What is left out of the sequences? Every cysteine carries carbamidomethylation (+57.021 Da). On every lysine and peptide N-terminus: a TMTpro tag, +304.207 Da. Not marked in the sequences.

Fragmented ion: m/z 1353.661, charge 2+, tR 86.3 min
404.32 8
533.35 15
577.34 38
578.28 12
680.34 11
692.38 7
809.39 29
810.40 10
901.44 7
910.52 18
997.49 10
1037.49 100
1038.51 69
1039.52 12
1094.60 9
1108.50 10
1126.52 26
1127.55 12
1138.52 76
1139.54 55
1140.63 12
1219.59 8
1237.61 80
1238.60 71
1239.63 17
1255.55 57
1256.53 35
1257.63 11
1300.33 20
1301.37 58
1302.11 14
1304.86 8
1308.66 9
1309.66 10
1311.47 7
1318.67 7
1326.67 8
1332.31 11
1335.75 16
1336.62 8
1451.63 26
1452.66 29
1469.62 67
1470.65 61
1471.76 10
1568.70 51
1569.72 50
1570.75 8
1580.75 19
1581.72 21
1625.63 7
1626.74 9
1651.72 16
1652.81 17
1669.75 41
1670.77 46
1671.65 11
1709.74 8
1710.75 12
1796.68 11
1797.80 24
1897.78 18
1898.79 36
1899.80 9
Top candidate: VEFETSEEVDVTPTFDTMGLR (prob. 99%)
Molecular formula: C112[13C]7H185N25[15N]2O42S
Calculated mass: 2705.3067 Da
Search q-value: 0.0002
From protein: Eukaryotic initiation factor 4A-III (EIF4A3, P38919)
Species: Homo sapiens
Precursor neutral mass: 2705.307 Da
What each peak is:
b1: 404.32
b2: 533.35
y5: 577.34
y5 iso1: 578.28
b3: 680.34
y6: 692.38
b4: 809.39
b4 iso1: 810.40
b5: 910.52
b6: 997.49
y9: 1037.49
y9 iso1: 1038.51
b7-H2O: 1108.50
b7: 1126.52
b7 iso1: 1127.55
y10: 1138.52
y10 iso1: 1139.54
y11-H2O: 1219.59
y11: 1237.61
y11 iso1: 1238.60
b8: 1255.55
b8 iso1: 1256.53
a9: 1326.67
y13 or b10-H2O: 1451.63
b10: 1469.62
b10 iso1: 1470.65
b11: 1568.70
b11 iso1: 1569.72
y14: 1580.75
y14 iso1: 1581.72
b12-H2O: 1651.72
b12-H2O iso1: 1652.81
b12: 1669.75
b12 iso1: 1670.77
y15: 1709.74
y16: 1796.68
y17: 1897.78

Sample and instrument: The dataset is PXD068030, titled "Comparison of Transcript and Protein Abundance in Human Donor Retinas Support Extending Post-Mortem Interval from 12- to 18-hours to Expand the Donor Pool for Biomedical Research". Organism: Homo sapiens. The enzyme used for digestion was trypsin. Instrument: Orbitrap Eclipse (fragmentation by CID). Expect fragment mass errors of up to 0.5 m/z.